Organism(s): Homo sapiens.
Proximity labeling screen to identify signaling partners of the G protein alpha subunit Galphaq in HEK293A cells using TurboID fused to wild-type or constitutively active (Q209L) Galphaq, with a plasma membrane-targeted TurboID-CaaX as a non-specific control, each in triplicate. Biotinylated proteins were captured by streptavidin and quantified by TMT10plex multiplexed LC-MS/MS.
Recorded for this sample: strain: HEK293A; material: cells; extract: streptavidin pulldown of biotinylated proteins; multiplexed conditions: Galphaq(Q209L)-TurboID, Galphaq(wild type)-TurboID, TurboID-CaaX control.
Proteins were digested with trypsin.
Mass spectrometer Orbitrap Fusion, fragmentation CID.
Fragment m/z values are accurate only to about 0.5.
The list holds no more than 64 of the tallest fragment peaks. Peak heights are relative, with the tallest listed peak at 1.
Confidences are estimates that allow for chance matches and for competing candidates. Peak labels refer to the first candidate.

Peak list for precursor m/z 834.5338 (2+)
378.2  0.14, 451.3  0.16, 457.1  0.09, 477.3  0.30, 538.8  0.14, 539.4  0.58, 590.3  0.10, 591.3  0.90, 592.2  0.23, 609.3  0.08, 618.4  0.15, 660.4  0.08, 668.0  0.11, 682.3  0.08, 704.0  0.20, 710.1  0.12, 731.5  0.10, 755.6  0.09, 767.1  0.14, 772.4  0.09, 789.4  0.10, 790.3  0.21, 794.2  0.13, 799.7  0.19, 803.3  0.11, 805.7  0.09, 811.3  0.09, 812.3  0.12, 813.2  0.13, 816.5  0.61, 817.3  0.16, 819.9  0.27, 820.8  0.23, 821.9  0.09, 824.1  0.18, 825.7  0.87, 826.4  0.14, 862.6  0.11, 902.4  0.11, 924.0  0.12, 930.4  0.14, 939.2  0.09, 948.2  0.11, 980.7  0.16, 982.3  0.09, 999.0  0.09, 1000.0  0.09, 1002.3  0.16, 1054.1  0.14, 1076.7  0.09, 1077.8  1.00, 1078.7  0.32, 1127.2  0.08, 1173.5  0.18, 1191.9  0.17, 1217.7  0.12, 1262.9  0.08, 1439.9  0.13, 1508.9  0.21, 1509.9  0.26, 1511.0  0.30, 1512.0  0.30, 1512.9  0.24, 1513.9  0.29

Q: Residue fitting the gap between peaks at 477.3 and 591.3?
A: Spacing 114.0 -> asparagine (N), residue mass 114.0.

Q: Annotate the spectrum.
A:
451.3 → y1 +K(tmtpro)
980.7 → y3 +PK(tmtpro)
1077.8 → y4 +P
539.4 → y4++
1191.9 → y5 +N
1262.9 → y6 +A
477.3 → b2 +(tmtpro)-TA
591.3 → b3 +N
1217.7 → b6 +PPK(tmtpro)
609.3 → b6++
378.2 → a1
660.4 → a4
825.7 → precursor-H2O++
592.2 → b3 M+1
1078.7 → y4 M+1

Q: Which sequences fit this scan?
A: {"(tmtpro)-TANPPK(tmtpro)K(tmtpro)": "fairly confident"}